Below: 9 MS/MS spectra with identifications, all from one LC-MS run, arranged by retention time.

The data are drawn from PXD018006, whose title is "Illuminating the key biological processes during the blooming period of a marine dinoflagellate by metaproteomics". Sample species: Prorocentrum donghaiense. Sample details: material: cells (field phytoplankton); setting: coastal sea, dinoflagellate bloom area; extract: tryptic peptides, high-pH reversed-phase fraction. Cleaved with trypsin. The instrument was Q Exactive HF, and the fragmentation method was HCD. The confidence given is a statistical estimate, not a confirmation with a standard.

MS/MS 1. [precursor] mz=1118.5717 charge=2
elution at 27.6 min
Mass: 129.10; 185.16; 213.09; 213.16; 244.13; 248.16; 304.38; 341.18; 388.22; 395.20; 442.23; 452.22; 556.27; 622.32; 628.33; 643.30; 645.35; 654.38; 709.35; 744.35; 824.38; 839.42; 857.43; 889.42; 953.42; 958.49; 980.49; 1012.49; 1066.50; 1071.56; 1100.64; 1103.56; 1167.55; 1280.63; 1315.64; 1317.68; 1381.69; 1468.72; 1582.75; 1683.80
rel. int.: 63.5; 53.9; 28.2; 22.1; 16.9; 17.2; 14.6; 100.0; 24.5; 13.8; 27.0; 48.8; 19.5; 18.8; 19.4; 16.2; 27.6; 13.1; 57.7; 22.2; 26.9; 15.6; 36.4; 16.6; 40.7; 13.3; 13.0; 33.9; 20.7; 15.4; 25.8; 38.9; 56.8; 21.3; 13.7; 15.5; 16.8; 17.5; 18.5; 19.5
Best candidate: IVPDKTNSTITIEDSGIGM(+15.99)TK
Est. probability: 99%
Identified fragments:
129.10 y1-H2O
185.16 a2
213.09 int PD
213.16 b2
244.13 int DK
248.16 y2
341.18 int PDK
388.22 y4-CH4SO
395.20 y3
442.23 int PDKT
452.22 y4
556.27 int PDKTN
622.32 y6
643.30 int PDKTNS
645.35 y7-CH4SO
654.38 b6
709.35 y7
824.38 y8
889.42 y9-CH4SO
953.42 y9
980.49 y19-CH4SO²⁺
1012.49 y19²⁺
1066.50 y10
1103.56 y11-CH4SO
1167.55 y11
1280.63 y12
1317.68 y13-CH4SO
1381.69 y13
1468.72 y14
1582.75 y15
1683.80 y16

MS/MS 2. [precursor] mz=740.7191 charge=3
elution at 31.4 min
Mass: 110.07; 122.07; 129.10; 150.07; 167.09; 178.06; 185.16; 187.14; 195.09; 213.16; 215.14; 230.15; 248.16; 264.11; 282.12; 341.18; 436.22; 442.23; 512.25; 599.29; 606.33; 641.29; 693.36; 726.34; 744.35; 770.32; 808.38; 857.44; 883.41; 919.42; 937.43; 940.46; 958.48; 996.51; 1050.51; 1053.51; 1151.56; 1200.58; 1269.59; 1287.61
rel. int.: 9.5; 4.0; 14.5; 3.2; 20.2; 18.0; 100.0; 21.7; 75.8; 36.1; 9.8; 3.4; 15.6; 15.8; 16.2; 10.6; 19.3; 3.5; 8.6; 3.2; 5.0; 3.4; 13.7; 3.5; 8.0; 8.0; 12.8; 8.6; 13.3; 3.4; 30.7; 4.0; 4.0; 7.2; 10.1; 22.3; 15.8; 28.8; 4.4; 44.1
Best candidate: IVPDKTNSTITIEDSGIGMTK
Est. probability: 90%
Identified fragments:
129.10 y1-H2O
185.16 a2
187.14 int TI-CO
213.16 b2
215.14 int TI
230.15 y2-H2O
248.16 y2
341.18 int PDK
436.22 y4
442.23 int PDKT
606.33 y6
693.36 y7
808.38 y8
919.42 y9-H2O
937.43 y9
1050.51 y10
1151.56 y11

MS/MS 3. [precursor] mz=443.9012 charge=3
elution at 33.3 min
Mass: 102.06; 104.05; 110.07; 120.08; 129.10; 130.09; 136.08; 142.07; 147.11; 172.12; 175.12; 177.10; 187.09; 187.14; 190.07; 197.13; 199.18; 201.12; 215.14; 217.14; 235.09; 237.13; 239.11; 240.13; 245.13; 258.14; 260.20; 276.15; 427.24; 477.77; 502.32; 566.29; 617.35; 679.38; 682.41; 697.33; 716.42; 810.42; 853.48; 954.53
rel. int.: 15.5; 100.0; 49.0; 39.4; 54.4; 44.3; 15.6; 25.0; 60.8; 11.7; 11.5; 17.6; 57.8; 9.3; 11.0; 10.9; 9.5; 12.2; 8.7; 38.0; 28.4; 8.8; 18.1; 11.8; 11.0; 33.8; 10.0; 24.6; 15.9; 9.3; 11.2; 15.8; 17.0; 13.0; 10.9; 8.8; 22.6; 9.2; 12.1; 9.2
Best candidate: MMLTHVDLIEK
Est. probability: 99%
Identified fragments:
102.06 imm(E)
104.05 imm(M)
110.07 imm(H)
129.10 y1-H2O
130.09 y1-NH3
147.11 y1
187.14 int LT-CO
197.13 int LT-H2O
215.14 int LT
217.14 int ML-CO
235.09 a2
237.13 int HV
239.11 int TH
245.13 int ML
258.14 y2-H2O
276.15 y2
427.24 y7²⁺
477.77 y8²⁺
502.32 y4
617.35 y5
716.42 y6
853.48 y7
954.53 y8

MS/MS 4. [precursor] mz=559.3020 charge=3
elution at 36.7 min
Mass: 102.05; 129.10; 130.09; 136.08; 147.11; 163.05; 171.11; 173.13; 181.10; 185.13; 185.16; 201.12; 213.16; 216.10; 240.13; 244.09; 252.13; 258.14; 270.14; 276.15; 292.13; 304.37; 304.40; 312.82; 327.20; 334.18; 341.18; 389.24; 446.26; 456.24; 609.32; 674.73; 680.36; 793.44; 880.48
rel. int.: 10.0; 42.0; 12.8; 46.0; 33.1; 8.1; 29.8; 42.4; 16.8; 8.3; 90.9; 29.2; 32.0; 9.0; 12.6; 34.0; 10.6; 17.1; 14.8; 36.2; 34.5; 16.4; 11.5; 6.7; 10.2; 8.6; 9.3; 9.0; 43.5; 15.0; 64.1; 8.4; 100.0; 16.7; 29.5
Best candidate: IVNEPTAASLAYGLEK
Est. probability: 99%
Identified fragments:
102.05 imm(E)
129.10 y1-H2O
130.09 y1-NH3
136.08 imm(Y)
147.11 y1
171.11 int GL
173.13 int SL-CO
185.13 int LA
185.16 a2
201.12 int SL
213.16 b2
216.10 int NE-CO
244.09 int NE
252.13 int PTA-H2O
258.14 y2-H2O
270.14 int PTA
276.15 y2
292.13 int AYG
327.20 b3
334.18 int YGL
341.18 int PTAA
389.24 y3
446.26 y4
456.24 b4
609.32 y5
680.36 y6
793.44 y7
880.48 y8

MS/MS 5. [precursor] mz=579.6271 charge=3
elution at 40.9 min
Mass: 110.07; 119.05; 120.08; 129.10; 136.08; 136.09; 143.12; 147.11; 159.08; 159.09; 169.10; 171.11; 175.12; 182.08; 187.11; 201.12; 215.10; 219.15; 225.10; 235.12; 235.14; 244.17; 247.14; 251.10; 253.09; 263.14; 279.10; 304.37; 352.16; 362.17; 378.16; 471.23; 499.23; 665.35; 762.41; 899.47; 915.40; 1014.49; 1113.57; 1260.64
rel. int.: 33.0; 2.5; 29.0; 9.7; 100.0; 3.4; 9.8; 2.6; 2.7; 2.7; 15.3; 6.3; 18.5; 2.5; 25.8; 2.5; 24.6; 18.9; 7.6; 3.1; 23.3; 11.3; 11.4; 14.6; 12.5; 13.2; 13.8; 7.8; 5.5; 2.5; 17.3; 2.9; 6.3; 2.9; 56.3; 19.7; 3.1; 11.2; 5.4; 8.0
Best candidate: VDYVFVDHPTFLER
Est. probability: 99%
Identified fragments:
110.07 imm(H)
120.08 imm(F)
136.08 imm(Y)
175.12 y1
187.11 a2
215.10 b2
219.15 int VF-CO
225.10 int DH-CO
235.12 int HP
235.14 int YV-CO
247.14 int VF
251.10 int DY-CO
253.09 int DH
263.14 int YV
279.10 int DY
352.16 int VDH
362.17 int FVD
378.16 b3
499.23 int FVDH
665.35 y5
762.41 y6
899.47 y7
1014.49 y8
1113.57 y9
1260.64 y10

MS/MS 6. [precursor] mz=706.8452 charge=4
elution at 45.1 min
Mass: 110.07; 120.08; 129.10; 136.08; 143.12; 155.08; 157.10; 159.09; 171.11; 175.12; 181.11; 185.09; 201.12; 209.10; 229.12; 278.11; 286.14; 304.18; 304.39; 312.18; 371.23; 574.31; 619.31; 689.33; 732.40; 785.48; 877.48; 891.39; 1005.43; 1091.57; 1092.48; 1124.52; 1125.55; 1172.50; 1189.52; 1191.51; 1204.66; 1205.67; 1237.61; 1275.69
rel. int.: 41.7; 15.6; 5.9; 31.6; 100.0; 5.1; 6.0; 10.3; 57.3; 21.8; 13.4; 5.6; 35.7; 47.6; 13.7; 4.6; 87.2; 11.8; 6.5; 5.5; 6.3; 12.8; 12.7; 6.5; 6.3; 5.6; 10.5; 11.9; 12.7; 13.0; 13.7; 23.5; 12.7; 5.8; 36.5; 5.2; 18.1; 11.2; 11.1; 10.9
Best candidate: GLDLPGIDHVINYDLPSNSDDYVHR
Est. probability: 90%
Identified fragments:
110.07 imm(H)
136.08 imm(Y)
143.12 a2
155.08 int PG
157.10 int PS-CO
171.11 b2
175.12 y1
185.09 int PS
201.12 int LD-CO
229.12 int LD
278.11 int NY
286.14 b3
312.18 y2
574.31 y4
619.31 int PGIDHV
689.33 y5
891.39 y7
1005.43 y8
1172.50 y10-NH3
1189.52 y10

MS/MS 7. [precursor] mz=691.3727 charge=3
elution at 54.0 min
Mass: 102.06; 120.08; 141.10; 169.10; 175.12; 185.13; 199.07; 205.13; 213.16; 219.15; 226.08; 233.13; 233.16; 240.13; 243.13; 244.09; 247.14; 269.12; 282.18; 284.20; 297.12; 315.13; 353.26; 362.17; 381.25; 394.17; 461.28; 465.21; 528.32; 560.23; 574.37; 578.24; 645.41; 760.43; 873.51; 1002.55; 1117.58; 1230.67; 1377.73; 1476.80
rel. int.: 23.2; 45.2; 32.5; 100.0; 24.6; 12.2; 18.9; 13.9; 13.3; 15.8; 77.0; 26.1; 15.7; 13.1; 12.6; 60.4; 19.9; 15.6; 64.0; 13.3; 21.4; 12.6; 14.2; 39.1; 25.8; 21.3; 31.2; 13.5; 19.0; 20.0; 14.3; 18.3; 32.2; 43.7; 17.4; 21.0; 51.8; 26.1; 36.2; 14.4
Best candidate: ENAPAIVFIDEIDAIGTKR
Est. probability: 99%
Identified fragments:
102.06 a1
120.08 imm(F)
141.10 int AP-CO
169.10 int AP
175.12 y1
185.13 int AI
213.16 int IV
219.15 int VF-CO
226.08 b2-H2O
240.13 int APA
243.13 int EI
244.09 b2
247.14 int VF
282.18 int PAI
284.20 int AIV
297.12 b3-H2O
315.13 b3
381.25 int PAIV
394.17 b4-H2O
461.28 y4
465.21 b5-H2O
528.32 int PAIVF
574.37 y5
645.41 y6
760.43 y7
873.51 y8
1002.55 y9
1117.58 y10
1230.67 y11
1377.73 y12
1476.80 y13

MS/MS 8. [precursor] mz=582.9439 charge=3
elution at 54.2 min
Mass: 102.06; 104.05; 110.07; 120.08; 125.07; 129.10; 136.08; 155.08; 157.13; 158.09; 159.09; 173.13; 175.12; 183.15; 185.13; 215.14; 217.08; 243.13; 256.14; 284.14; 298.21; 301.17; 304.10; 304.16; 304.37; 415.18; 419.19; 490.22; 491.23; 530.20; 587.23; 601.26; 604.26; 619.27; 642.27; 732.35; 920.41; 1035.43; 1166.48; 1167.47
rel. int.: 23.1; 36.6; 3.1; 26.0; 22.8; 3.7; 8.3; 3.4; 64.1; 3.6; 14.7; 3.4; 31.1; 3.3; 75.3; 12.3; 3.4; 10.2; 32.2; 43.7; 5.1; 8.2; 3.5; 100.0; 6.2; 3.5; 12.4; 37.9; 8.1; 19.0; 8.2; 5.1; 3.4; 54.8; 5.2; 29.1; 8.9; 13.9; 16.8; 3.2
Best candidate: ALLPWMDGMLEADER
Est. probability: 99%
Identified fragments:
102.06 imm(E)
104.05 imm(M)
157.13 a2
158.09 y1-NH3
159.09 imm(W)
175.12 y1
185.13 b2
215.14 int LE-CO
243.13 int LE
256.14 int PW-CO
284.14 int PW
298.21 b3
304.16 y2
415.18 int PWM
419.19 y3
490.22 y4
530.20 int PWMD
587.23 int PWMDG
601.26 y5-H2O
619.27 y5
732.35 y6
920.41 y8
1035.43 y9
1166.48 y10

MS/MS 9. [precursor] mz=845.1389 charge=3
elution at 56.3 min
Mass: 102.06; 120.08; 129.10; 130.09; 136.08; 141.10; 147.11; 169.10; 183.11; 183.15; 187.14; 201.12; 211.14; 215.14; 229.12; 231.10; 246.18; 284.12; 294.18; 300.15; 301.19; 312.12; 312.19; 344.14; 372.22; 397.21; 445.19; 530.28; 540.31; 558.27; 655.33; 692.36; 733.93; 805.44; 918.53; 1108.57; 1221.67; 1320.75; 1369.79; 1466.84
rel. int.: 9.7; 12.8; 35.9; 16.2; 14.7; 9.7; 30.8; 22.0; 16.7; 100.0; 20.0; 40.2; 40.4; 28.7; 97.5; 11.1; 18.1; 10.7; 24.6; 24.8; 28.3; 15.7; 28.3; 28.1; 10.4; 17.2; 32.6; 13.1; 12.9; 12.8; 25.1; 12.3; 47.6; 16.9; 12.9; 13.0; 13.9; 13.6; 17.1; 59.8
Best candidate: LDAPITLDDIPPTLEKLEAELVK
Est. probability: 90%
Identified fragments:
102.06 imm(E)
129.10 y1-H2O
130.09 y1-NH3
147.11 y1
201.12 a2
229.12 b2
246.18 y2
284.12 int DAP
294.18 int PIT-H2O
300.15 b3
312.19 int PIT
344.14 int LDD
397.21 b4
445.19 int TLDD
655.33 int PITLDD
733.93 y13²⁺
1369.79 y12
1466.84 y13